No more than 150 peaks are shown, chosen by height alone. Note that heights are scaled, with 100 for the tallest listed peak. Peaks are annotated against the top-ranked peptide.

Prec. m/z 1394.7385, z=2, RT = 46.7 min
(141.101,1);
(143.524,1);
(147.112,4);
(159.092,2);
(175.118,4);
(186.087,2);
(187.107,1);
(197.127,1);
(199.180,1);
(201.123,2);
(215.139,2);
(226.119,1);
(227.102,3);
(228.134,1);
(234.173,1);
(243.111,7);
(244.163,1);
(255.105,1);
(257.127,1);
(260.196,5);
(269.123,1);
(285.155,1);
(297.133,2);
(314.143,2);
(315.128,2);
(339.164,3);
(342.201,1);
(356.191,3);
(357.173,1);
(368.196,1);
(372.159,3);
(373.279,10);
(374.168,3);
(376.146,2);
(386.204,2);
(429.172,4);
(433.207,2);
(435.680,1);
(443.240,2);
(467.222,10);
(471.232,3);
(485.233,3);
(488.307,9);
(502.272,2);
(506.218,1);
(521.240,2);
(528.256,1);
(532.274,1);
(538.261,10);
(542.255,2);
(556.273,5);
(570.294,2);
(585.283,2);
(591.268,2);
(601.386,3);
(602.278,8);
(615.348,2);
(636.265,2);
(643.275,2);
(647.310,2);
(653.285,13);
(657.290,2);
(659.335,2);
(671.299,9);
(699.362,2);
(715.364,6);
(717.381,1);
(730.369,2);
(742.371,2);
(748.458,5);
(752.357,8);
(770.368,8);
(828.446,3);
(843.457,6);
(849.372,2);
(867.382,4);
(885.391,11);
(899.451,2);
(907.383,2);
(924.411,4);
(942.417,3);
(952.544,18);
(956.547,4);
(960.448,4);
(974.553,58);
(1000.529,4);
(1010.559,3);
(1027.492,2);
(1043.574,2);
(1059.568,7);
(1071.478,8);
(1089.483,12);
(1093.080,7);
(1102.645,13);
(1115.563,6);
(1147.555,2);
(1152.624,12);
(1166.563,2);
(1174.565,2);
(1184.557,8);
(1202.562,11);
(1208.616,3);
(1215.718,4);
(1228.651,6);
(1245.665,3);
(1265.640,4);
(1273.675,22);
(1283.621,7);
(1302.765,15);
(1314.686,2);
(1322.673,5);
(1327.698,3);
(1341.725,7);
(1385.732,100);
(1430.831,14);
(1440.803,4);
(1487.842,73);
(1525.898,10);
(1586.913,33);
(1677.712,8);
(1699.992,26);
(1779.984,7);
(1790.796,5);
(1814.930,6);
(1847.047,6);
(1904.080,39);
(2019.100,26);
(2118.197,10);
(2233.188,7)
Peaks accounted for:
y1 +K 147.112
y2 +I 260.196
y3 +I 373.279
y4 +D 488.307
y5 +I 601.386
y6 +F 748.458
y8 +PE 974.553
y9 +K 1102.645
y10 +L 1215.718
y11 +S 1302.765
y13 +GA 1430.831
y14 +G 1487.842
y15 +V 1586.913
y16 +L 1699.992
y17 +F 1847.047
y18 +G 1904.080
y18++ 952.544
y19 +D 2019.100
y20 +V 2118.197
y21 +D 2233.188
y22++ +A 1152.624
y25++ +GGQ 1273.675
b4 357.173
b5 +Q 485.233
b6 +A 556.273
b7 +D 671.299
b8 +V 770.368
b9 +D 885.391
b10 +G 942.417
b11 +F 1089.483
b12 +L 1202.562
b19 1814.930
b24++ 1208.616
y8-H2O 956.547
b4-H2O 339.164
b5-H2O 467.222
b6-H2O 538.261
b7-H2O 653.285
b8-H2O 752.357
b9-H2O 867.382
b10-H2O 924.411
b11-H2O 1071.478
b12-H2O 1184.557
b13-H2O 1283.621
b19-NH3++ 899.451
a2 215.139
a8 742.371
a12 1174.565
precursor-H2O++ 1385.732
int GQ 186.087
int SL 201.123
int PE 227.102
int LGG 228.134
int VGGA 285.155
int GGQA 314.143
int QAD 315.128
int IDI 342.201
int LGGQ 356.191
int PEF 374.168
int DGFL 433.207
int PEFID 602.278
int PEFIDI 715.364
Sequence: ELGGQADVDGFLVGGASLKPEFIDIIK
Match probability: 99%
Mods: none; Chemical formula: C127H202N30O40; Share of listed intensity explained: 78%; Bond coverage: 22 of 26; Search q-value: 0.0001; Organism: Arabidopsis thaliana; Measured neutral mass: 2787.462 Da; Order taken from the database: E1-L2, G15-A16, P20-E21

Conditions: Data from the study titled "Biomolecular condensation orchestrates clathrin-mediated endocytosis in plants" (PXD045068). The sample was obtained from Arabidopsis thaliana. Sample details: strain: PSB-D; material: cell suspension culture. Enzymatic digestion was performed using trypsin. MS/MS acquired on Q Exactive.